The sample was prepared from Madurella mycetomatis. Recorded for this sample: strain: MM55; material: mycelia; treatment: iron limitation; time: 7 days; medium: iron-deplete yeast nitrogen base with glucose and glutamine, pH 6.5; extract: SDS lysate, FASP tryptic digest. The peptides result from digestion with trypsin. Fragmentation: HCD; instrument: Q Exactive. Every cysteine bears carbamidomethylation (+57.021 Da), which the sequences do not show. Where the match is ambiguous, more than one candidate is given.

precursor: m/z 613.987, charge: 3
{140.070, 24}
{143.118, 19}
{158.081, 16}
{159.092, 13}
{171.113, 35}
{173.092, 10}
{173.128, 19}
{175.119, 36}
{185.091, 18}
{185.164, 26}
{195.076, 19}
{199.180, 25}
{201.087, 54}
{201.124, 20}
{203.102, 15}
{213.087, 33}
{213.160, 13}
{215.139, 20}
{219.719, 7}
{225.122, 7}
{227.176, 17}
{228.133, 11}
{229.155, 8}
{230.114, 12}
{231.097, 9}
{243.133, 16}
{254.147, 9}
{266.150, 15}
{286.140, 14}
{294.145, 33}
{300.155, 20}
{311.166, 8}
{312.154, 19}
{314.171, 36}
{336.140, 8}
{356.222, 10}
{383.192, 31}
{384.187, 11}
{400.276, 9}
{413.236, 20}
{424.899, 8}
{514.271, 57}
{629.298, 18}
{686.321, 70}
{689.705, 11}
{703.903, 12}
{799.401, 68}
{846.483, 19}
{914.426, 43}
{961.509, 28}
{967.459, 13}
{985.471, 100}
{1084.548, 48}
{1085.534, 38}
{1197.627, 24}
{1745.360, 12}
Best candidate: ETVAEILVADLGDTTHR 0.99
PTMs: none | Intensity explained: 73% | Cleavages seen: 10 of 16 | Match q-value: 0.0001 | Protein's organism: Madurella mycetomatis | Precursor neutral mass: 1838.939 Da
Peak assignments: 143.118 -> int(VA-CO) | 171.113 -> int(VA) | 173.092 -> int(AE-CO) | 173.128 -> int(TV-CO) | 175.119 -> y1+ | 185.164 -> int(LV-CO) | 199.180 -> int(IL-CO) | 201.087 -> int(AE) | 201.124 -> int(TV) | 203.102 -> a2+ | 213.087 -> b2-H2O+ | 213.160 -> int(LV) | 215.139 -> int(EI-CO) | 225.122 -> int(EI-H2O) | 227.176 -> int(IL) | 231.097 -> b2+ | 243.133 -> int(EI) | 286.140 -> int(VAD) | 300.155 -> int(VAE) | 312.154 -> b3-H2O+ | 314.171 -> int(AEI) | 383.192 -> b4-H2O+ | 413.236 -> int(VAEI) | 514.271 -> y4+ | 629.298 -> y5+ | 686.321 -> y6+ | 799.401 -> y7+ | 914.426 -> y8+ | 967.459 -> y9-H2O+ | 985.471 -> y9+ | 1084.548 -> y10+ | 1197.627 -> y11+